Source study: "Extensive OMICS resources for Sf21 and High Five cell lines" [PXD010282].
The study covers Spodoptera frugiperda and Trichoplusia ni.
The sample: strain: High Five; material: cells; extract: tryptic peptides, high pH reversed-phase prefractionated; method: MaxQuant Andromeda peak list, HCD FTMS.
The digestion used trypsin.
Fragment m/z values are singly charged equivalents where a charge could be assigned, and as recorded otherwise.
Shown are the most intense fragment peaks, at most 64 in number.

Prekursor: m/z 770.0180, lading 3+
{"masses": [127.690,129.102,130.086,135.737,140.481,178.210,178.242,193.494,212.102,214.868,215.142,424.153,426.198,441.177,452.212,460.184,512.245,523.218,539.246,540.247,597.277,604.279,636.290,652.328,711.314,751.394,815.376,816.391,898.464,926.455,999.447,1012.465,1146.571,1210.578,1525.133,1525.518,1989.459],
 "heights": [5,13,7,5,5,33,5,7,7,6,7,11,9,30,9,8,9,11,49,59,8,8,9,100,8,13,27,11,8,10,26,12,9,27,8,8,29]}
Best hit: NPDNVIGEGSDPTNM(ox)VISW(diox)SK
ID confidence: 40%
Precursor neutral mass: 2307.032 Da
Assignments: y1-H2O at 129.102; y1-NH3 at 130.086; b2 at 212.102; b4-NH3 at 424.153; int PDNV at 426.198; b4 at 441.177; y3 at 452.212; int PTNM(ox) at 460.184; a5 at 512.245; b5-NH3 at 523.218; y4 at 539.246; b5 at 540.247; y10-NH3++ at 597.277; b6-NH3 at 636.290; y5 at 652.328; y6 at 751.394; y8 at 1012.465; y10-CH4SO at 1146.571; y10 at 1210.578